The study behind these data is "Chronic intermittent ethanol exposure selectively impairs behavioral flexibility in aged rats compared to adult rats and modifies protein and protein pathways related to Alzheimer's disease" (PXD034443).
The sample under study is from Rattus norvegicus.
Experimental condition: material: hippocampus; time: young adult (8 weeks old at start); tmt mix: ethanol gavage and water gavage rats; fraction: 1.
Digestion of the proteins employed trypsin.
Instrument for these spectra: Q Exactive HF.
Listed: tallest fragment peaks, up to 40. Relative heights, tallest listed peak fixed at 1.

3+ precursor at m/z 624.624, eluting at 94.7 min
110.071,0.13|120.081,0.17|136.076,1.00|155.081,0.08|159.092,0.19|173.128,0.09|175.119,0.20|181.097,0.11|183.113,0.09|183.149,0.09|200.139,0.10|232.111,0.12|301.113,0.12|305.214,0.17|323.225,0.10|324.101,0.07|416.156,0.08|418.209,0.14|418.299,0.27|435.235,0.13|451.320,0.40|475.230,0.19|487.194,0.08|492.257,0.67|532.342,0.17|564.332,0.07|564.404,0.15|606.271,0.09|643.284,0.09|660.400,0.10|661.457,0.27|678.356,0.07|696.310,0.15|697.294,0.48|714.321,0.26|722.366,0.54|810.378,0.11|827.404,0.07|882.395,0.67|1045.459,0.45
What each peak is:
imm. Y: 136.076
y4: 492.257
y7: 882.395
y6: 722.366
b6-NH3: 697.294
y8: 1045.459
b6: 714.321
y1: 175.119
y4-NH3: 475.230
imm. W: 159.092
b6-H2O: 696.310
y3-NH3: 418.209
y3: 435.235
int DNA: 301.113
b7-NH3: 810.378
a2: 200.139
y5-NH3: 606.271
b5: 643.284
int WDN: 416.156
int WDNA: 487.194
int GP: 155.081
int YC[+57.0215]: 324.101
b7: 827.404
Plausible peptides:
* QVWDNALYC[+57.0215]VMGPYR (prob. 0.99)
Calculated mass: 1870.8495 Da; Intensity explained: 70%; Bonds covered: 8 of 14; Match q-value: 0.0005; Precursor neutral mass: 1870.850 Da; Residues whose order the peaks leave open: Q1-N5, V10-M11, P13-Y14